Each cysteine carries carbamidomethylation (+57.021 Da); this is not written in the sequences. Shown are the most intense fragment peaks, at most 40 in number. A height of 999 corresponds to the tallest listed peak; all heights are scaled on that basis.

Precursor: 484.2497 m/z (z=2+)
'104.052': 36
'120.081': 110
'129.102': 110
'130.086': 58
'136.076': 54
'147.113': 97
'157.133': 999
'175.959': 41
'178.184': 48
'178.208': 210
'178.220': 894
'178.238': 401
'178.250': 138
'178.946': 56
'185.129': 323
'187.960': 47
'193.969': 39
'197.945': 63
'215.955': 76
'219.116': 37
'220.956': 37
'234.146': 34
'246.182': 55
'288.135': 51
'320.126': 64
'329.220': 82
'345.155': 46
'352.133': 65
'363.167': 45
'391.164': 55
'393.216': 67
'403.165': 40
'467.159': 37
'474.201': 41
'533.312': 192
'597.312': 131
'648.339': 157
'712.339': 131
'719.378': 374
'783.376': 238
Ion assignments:
y1: 147.113
y2: 246.182
y3: 393.216
y5: 597.312
y6: 712.339
y7: 783.376
b2: 185.129
y1-18: 129.102
y1-17: 130.086
y3-64: 329.220
y5-64: 533.312
y6-64: 648.339
y7-64: 719.378
a2: 157.133
int. DGF: 320.126
int. GFM(ox): 352.133
int. ADGF: 391.164
int. DGFM(ox): 467.159
imm M: 104.052
imm F: 120.081
Match: ALADGFM(ox)VK
Chance of being right: 99%
PTMs: oxidation on M7
Elemental formula: C43H70N10O13S
Calculated monoisotopic mass: 966.4845 Da
Precursor mass error: +0.4 ppm
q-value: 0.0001
Neutral mass: 966.485 Da
Order not fixed by the main ion series: A1-L2, G5-F6

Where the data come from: Sample origin: Arabidopsis thaliana. Co-immunoprecipitation of epitope-tagged ASF1 from young inflorescences; urea digestion with Lys-C and trypsin; C18 desalting; 140 min nano-LC gradient on an in-house ReproSil C18 column; Orbitrap Fusion/Lumos MS/MS. Recorded for this sample: strain: Col-0; method: IP-MS, 140 min gradient, Orbitrap. Digest: trypsin. Frag. method: HCD.